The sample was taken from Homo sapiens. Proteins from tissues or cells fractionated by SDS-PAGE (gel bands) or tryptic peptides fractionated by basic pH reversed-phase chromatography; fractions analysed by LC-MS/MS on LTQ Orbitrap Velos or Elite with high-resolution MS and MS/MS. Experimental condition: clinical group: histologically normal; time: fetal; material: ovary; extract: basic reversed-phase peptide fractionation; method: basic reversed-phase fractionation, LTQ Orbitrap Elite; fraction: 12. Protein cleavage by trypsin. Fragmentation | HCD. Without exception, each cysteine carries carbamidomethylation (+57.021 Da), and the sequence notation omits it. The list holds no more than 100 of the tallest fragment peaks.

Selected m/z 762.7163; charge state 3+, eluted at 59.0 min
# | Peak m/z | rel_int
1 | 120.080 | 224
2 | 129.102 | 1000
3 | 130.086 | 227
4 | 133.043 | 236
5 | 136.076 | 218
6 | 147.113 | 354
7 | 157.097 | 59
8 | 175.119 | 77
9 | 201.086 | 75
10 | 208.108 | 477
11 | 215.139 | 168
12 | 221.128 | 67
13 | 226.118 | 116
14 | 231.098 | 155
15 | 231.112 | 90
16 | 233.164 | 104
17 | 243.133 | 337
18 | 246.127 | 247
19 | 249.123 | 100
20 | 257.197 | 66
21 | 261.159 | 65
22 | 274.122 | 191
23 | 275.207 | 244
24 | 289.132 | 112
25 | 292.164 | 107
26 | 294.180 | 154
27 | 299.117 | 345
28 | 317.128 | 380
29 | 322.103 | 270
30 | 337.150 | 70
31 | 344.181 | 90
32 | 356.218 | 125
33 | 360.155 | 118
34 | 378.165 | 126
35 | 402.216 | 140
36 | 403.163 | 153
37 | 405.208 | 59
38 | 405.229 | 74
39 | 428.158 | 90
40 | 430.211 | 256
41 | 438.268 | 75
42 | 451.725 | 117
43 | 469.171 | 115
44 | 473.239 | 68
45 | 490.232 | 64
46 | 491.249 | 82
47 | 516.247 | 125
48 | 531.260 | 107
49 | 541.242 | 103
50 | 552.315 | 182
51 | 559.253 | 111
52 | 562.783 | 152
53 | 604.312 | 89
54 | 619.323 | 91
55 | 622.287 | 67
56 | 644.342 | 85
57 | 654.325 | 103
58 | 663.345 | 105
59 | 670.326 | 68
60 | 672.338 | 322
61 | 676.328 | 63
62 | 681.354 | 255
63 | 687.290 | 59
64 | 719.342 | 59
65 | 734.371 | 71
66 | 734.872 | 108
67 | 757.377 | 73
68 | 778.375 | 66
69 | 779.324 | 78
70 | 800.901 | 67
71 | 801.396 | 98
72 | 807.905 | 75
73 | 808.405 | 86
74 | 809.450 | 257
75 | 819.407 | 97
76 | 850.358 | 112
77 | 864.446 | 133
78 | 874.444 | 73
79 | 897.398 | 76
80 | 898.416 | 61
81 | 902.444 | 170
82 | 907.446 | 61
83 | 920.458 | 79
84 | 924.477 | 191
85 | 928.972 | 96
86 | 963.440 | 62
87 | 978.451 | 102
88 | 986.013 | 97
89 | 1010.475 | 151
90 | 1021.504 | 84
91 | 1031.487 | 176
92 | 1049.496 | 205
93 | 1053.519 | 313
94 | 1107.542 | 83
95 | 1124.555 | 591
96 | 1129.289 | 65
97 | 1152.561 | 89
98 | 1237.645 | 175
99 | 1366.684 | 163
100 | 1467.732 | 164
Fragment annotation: 120.08 -> F immonium, 129.10 -> y1-H2O, 130.09 -> y1-NH3, 133.04 -> C(cam) immonium, 136.08 -> Y immonium, 147.11 -> y1, 257.20 -> y2-H2O, 275.21 -> y2, 356.22 -> internal-LEL, 403.16 -> internal-CLE, 405.23 -> y6++, 438.27 -> y3, 451.73 -> b7-H2O++, 516.25 -> b8-H2O++, 552.32 -> y4, 562.78 -> y9++, 619.32 -> y10++, 663.35 -> y5-H2O, 681.35 -> y5, 800.90 -> y13++, 801.40 -> y13++ 13C, 809.45 -> y6, 902.44 -> b7-H2O, 907.45 -> y7-NH3, 920.46 -> b7, 924.48 -> y7, 1021.50 -> a8, 1031.49 -> b8-H2O, 1049.50 -> b8, 1053.52 -> y8, 1124.56 -> y9, 1237.65 -> y10, 1366.68 -> y11
Assignment: (ac)-KCLELFSELAEDKENYKK
Estimated confidence: 99%
Competing matches: none in contention
PTMs: acetylation on the N-terminus; Calculated monoisotopic mass: 2285.1249 Da; Error: +0.9 ppm; Bond coverage: 12 of 17; Protein match: Heat shock protein HSP 90-beta (HSP90AB1, P08238); Organism: Homo sapiens; Neutral mass: 2285.127 Da; Order not shown by the fragments: K1-L5, F6-S7